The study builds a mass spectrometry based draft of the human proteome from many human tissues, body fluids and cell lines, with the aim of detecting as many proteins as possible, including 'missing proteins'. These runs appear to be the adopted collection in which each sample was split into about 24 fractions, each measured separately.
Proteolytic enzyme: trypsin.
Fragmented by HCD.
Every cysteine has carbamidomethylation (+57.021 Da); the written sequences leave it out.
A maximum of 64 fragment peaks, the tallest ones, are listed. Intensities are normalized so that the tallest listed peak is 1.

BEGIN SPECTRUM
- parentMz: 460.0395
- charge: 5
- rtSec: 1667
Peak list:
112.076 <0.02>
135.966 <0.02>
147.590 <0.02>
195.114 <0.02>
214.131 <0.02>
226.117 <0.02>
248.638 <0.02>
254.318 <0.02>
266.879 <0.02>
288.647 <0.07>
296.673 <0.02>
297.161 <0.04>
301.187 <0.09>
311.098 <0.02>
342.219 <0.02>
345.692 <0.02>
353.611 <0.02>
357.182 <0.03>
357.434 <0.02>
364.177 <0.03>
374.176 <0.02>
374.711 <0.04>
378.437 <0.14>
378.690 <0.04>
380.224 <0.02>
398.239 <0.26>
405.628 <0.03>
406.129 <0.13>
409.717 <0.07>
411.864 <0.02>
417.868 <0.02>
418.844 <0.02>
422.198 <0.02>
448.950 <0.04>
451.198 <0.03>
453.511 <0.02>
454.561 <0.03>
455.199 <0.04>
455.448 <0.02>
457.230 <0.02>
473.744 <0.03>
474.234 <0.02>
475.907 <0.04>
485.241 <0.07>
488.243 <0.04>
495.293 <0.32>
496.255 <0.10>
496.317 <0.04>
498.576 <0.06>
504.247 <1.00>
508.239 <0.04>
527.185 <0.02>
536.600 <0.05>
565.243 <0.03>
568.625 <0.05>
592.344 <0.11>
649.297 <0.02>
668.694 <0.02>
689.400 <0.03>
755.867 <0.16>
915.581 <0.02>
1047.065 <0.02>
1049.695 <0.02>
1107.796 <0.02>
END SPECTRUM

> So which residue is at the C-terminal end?
Lysine (K).

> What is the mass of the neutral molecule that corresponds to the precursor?
With 1.00728 as the proton mass, (m/z − 1.00728) × 5 = 2295.161 Da.

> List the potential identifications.
GRPQGPPQQGGHQQGPPPPPPGK, near certain

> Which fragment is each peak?
301.187	y3+
398.239	y4+
495.293	y5+
592.344	y6+
296.673	y6++
689.400	y7+
568.625	y17+++
214.131	b2+
248.638	b5++
297.161	b6++
345.692	b7++
409.717	b8++
473.744	b9++
485.241	b14+++
755.867	b15++
504.247	b15+++
536.600	b16+++
288.647	b6-NH3++
195.114	int(PP)
226.117	int(PQ)

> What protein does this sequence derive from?
Salivary acidic proline-rich phosphoprotein 1/2 (PRH1, P02810), residues 123 to 145.

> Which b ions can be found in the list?
b2, b5, b6, b7, b8, b9, b14, b15 and b16.